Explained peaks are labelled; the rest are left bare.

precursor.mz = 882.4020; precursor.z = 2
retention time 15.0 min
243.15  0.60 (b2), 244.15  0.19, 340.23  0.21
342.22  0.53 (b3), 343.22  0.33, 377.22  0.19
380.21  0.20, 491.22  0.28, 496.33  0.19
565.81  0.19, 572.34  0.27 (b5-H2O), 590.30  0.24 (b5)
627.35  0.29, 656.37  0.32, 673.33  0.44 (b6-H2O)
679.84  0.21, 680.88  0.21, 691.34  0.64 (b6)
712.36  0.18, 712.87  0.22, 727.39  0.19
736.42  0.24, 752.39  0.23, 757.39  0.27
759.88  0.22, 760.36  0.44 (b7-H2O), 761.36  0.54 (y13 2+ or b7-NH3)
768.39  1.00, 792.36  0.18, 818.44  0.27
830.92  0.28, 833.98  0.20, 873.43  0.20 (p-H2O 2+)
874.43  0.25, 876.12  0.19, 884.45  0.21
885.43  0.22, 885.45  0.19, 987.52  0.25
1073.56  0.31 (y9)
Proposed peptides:
1. NQVTM[Oxidation]TSPFM[Oxidation]DAYVK - high
PTMs: oxidation on M5 and oxidation on M10 | Formula: C76H118N18O26S2 | Calculated monoisotopic mass: 1762.7906 Da | Mass error: -0.7 ppm | Intensity explained: 36% | Source protein: Malate synthase 1 (MLS1, P30952) | Location: 310-324 | Precursor neutral mass: 1762.789 Da

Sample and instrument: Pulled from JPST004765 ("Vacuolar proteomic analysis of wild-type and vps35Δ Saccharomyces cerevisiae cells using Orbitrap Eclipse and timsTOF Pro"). Organism: Saccharomyces cerevisiae. Sample details: strain: BY4741; material: isolated vacuoles; genotype: wild type; time: stationary phase. The protein sample was treated with trypsin for digestion. Fragment tolerance: 0.5 m/z.